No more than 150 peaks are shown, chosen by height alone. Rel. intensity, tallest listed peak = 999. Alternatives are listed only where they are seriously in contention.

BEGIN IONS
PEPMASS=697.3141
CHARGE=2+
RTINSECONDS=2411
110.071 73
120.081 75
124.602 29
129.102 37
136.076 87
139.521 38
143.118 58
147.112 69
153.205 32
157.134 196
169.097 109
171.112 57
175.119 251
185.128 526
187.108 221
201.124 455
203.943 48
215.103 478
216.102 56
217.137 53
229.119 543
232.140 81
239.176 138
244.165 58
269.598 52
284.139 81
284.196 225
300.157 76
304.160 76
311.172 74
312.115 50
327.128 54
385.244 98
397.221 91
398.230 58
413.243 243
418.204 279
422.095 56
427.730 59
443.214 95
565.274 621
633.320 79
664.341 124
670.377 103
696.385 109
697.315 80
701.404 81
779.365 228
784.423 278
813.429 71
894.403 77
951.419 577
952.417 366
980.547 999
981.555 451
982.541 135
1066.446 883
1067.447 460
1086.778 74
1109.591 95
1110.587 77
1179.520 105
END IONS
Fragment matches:
| m/z | ion |
|---|---|
| 175.119 | y1 |
| 304.160 | y2 |
| 418.204 | y3 |
| 565.274 | y4 |
| 664.341 | y5 |
| 779.365 | y6 |
| 894.403 | y7 |
| 951.419 | y8 |
| 1066.446 | y9 |
| 1179.520 | y10 |
| 215.103 | b2 |
| 443.214 | b4 |
| 187.108 | a2 |
| 697.315 | p^2 |
| 201.124 | int. DI-CO |
| 229.119 | int. DI |
| 120.081 | Imm-F |
| 952.417 | y8 isotope |
| 1067.447 | y9 isotope |
What it could be:
1. VDIDGDDVFNER (0.99)
Modified residues: none
Molecular formula: C58H88N16O24
Explained intensity: 52%
Cleavages seen: 10 of 11
Protein: Thrombospondin-2 (THBS2, P35442)
Residues: 801-812
Taxon: Homo sapiens
Precursor neutral mass: 1392.614 Da
Order not shown by the fragments: V1-D2

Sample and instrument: The origin of the sample is Homo sapiens. Fragmentation by HCD.